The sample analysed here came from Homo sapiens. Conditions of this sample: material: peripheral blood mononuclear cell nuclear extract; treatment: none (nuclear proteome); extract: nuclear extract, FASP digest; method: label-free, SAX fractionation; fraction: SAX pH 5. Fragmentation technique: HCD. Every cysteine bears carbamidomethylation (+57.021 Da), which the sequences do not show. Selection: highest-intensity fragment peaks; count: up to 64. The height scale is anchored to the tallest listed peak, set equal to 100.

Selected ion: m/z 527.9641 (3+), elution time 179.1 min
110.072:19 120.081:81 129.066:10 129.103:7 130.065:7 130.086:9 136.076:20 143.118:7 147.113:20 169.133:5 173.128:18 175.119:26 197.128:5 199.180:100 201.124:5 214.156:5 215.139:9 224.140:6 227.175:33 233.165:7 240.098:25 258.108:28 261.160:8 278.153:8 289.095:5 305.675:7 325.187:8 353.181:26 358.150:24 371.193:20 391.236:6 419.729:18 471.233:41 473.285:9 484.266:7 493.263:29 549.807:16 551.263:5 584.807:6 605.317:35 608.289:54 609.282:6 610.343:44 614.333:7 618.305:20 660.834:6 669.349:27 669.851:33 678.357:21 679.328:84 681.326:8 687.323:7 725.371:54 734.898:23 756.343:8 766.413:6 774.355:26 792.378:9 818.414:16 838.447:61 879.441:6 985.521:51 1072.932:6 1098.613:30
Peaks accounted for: imm. H = 110.072, imm. F = 120.081, y1 = 175.119, a2 = 199.180, b2 = 227.175, int LF-CO = 233.165, int EQ-H2O = 240.098, int EQ = 258.108, int LF = 261.160, y5++ = 305.675, int LEQ-H2O = 353.181, int LEQ = 371.193, y7++ = 419.729, y4 = 473.285, y8-H2O++ = 484.266, y8++ = 493.263, y9++ = 549.807, y10-NH3++ = 605.317, y5 = 610.343, y11-H2O++ = 669.349, y11-NH3++ = 669.851, y11++ = 678.357, y6 = 725.371, y12++ = 734.898, y7 = 838.447, y8 = 985.521, y9 = 1098.613
Putative peptide: LLEQLFLDHNALR, 99%
Formula: C72H116N20O20; Error: +1.9 ppm; Share of listed intensity explained: 62%; Bond coverage: 9 of 12; Measured neutral mass: 1580.870 Da